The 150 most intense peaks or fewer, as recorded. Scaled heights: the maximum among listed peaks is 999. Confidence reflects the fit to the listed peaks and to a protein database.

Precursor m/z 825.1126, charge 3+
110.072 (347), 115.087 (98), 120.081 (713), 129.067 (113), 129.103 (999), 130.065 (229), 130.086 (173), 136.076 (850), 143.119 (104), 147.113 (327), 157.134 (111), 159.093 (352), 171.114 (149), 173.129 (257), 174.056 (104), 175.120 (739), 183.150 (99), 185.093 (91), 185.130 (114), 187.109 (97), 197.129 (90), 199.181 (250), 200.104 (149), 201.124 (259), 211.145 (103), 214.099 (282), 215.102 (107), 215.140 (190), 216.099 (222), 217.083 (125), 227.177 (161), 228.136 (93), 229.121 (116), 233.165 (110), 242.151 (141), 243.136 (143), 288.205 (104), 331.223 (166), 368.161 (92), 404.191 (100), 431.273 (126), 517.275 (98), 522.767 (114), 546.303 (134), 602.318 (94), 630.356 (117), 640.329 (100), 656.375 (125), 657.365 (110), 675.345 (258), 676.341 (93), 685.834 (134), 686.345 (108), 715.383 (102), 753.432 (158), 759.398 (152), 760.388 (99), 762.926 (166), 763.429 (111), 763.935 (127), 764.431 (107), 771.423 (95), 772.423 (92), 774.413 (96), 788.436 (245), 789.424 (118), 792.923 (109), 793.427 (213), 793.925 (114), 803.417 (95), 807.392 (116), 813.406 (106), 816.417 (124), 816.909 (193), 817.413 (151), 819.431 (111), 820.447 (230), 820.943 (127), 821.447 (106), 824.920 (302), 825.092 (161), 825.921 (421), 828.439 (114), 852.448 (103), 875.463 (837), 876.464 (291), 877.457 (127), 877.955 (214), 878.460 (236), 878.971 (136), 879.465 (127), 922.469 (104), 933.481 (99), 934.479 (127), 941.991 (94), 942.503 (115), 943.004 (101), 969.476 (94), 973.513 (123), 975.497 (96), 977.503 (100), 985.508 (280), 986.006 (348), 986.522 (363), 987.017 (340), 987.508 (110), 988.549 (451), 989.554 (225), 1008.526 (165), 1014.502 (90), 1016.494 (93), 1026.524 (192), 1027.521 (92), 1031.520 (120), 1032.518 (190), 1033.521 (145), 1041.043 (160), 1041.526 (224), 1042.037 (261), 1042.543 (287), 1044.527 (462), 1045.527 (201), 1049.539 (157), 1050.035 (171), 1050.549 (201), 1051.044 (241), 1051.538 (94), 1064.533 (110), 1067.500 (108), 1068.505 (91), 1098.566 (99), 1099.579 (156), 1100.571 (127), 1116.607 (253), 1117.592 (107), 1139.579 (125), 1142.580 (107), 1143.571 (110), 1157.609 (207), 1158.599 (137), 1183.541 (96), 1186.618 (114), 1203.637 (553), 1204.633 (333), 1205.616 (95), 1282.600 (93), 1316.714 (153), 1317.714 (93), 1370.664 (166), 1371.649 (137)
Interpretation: ESLKAELGTDLLSQLSLEDQKR (99%)
Chemical formula: C105H181N29O39
Theoretical neutral mass: 2472.3071 Da
Matched intensity: 25%
Cleavages seen: 13 of 21
Protein's organism: Homo sapiens
Ion assignments: 175.12 y(1), 217.08 b(2), 431.27 y(3), 522.77 b(10) 2+, 546.30 y(4), 602.32 y(10) 2+, 640.33 b(6)-H2O, 675.35 y(5), 771.42 b(7), 772.42 b(7) isotope, 788.44 y(6), 819.43 parent-NH3 3+, 875.46 y(7), 876.46 y(7) isotope, 988.55 y(8), 989.55 y(8) isotope, 1026.52 b(10)-H2O, 1027.52 b(10)-H2O isotope, 1044.53 b(10), 1045.53 b(10) isotope, 1099.58 y(9)-NH3, 1116.61 y(9), 1157.61 b(11), 1186.62 y(10)-NH3, 1203.64 y(10), 1204.63 y(10) isotope, 1316.71 y(11), 1317.71 y(11) isotope

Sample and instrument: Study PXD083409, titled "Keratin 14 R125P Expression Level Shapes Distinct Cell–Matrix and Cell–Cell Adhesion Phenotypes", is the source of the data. The sample is from Homo sapiens. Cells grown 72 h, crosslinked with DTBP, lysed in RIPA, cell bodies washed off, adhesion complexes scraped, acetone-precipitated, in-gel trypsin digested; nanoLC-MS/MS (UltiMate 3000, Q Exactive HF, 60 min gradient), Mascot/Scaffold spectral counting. The sample: material: integrin adhesion complexes from keratinocytes; time: 72 h culture; extract: DTBP-crosslinked integrin adhesion complex isolation, in-gel trypsin digestion. Proteins were proteolysed with trypsin. Source instrument: Q Exactive HF.